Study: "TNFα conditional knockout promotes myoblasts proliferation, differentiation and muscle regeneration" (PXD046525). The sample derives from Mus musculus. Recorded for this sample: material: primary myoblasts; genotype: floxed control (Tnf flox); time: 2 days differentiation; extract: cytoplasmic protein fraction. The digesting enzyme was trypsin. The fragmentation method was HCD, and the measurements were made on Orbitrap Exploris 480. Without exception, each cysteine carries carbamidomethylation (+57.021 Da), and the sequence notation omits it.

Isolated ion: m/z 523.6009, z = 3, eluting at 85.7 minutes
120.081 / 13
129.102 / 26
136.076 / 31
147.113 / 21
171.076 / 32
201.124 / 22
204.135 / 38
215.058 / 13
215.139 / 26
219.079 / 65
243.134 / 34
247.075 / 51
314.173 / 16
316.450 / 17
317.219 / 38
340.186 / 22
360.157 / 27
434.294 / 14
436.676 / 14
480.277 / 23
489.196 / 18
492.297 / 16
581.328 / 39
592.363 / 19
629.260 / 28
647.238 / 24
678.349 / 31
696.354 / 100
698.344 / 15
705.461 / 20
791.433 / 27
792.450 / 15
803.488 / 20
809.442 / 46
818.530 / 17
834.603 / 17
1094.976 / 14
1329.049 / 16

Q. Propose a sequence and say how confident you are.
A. {"DMLEASILDTYLGK": "99%"}

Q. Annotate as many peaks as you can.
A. 129.102 is y1-H2O, 136.076 is Imm-Y, 147.113 is y1, 201.124 is int SI, 204.135 is y2, 215.139 is int LE-CO, 219.079 is a2, 243.134 is int LE, 247.075 is b2, 314.173 is int LEA, 317.219 is y3, 360.157 is b3, 480.277 is y4, 489.196 is b4, 581.328 is y5, 629.260 is b6-H2O, 678.349 is y6-H2O, 696.354 is y6, 791.433 is y7-H2O, 809.442 is y7